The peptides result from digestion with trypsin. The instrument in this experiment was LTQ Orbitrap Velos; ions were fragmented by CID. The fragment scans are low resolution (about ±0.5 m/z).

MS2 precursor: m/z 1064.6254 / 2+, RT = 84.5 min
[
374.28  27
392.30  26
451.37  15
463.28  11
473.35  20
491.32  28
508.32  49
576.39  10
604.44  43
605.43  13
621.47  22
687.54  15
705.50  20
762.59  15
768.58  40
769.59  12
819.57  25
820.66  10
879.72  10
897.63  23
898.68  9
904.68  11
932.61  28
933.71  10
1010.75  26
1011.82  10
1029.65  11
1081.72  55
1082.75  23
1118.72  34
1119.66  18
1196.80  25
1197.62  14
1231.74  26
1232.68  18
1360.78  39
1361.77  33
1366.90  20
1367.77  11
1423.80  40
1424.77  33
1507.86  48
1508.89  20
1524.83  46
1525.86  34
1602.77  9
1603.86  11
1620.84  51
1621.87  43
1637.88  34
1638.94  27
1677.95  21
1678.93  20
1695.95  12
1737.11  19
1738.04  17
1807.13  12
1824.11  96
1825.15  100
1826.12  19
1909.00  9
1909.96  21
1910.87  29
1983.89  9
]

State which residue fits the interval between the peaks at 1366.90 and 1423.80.
Gap of 56.90 observed, consistent with residue mass 57.02 for glycine (G).

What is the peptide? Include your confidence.
[iTRAQ8plex]-SVLTGGLDALEFIGK[iTRAQ8plex], 99%

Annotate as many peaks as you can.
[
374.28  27 ?
392.30  26 b1
451.37  15 y1
463.28  11 a2
473.35  20 b2-H2O
491.32  28 b2
508.32  49 y2
576.39  10 a3
604.44  43 b3
605.43  13 b3 13C
621.47  22 y3
687.54  15 b4-H2O
705.50  20 b4
762.59  15 b5
768.58  40 y4
769.59  12 y4 13C
819.57  25 b6
820.66  10 b6 13C
879.72  10 ?
897.63  23 y5
898.68  9 y5 13C
904.68  11 ?
932.61  28 b7
933.71  10 b7 13C
1010.75  26 y6
1011.82  10 y6 13C
1029.65  11 b8-H2O
1081.72  55 y7
1082.75  23 y7 13C
1118.72  34 b9
1119.66  18 b9 13C
1196.80  25 y8
1197.62  14 y8 13C
1231.74  26 b10
1232.68  18 b10 13C
1360.78  39 b11
1361.77  33 b11 13C
1366.90  20 y10
1367.77  11 y10 13C
1423.80  40 y11
1424.77  33 y11 13C
1507.86  48 b12
1508.89  20 b12 13C
1524.83  46 y12
1525.86  34 y12 13C
1602.77  9 ?
1603.86  11 ?
1620.84  51 b13
1621.87  43 b13 13C
1637.88  34 y13
1638.94  27 y13 13C
1677.95  21 b14
1678.93  20 b14 13C
1695.95  12 ?
1737.11  19 y14
1738.04  17 y14 13C
1807.13  12 ?
1824.11  96 ?
1825.15  100 ?
1826.12  19 ?
1909.00  9 ?
1909.96  21 ?
1910.87  29 ?
1983.89  9 ?
]